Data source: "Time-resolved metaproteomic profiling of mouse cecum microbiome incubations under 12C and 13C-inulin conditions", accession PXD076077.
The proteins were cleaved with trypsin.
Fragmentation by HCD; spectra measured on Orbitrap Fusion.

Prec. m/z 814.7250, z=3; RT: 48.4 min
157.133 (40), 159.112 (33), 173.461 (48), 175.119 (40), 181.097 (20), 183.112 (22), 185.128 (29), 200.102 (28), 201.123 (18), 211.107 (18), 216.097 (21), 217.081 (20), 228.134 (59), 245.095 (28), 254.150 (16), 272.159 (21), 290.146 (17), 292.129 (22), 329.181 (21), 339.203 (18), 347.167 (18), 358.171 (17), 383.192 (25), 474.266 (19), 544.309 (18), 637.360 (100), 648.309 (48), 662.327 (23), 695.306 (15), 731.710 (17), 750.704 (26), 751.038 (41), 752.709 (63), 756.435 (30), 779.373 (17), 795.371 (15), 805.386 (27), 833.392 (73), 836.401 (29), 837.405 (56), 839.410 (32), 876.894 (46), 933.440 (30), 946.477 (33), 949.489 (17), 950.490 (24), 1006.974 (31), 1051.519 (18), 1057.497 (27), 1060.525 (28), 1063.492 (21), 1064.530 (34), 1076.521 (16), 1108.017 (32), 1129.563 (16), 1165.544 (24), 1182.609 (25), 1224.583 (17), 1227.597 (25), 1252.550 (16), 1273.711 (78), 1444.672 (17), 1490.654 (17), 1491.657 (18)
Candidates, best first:
#1 LNTTFIYVTHDQTEAM(+15.99)TLGDR	near certain
PTMs: oxidation on M16
Calculated monoisotopic mass: 2441.1533 Da
Share of listed intensity explained: 25%
Backbone bonds with an ion: 13 of 20
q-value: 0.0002
Stretches of unproven order: L1-N2, D11-E14, A15-L18
Fragment matches:
228.13,b2+
876.89,y15++
175.12,y1+
1108.02,y19++
1006.97,y17++
933.44,y16++
1057.50,y18++
272.16,int TLG
329.18,b3+
1491.66,y13+ M+1
211.11,b2-NH3+
347.17,y3+
290.15,y2+
779.37,y7+
1490.65,y13+
1252.55,y11+
254.15,int TLG-H2O
795.37,y14++
695.31,y12++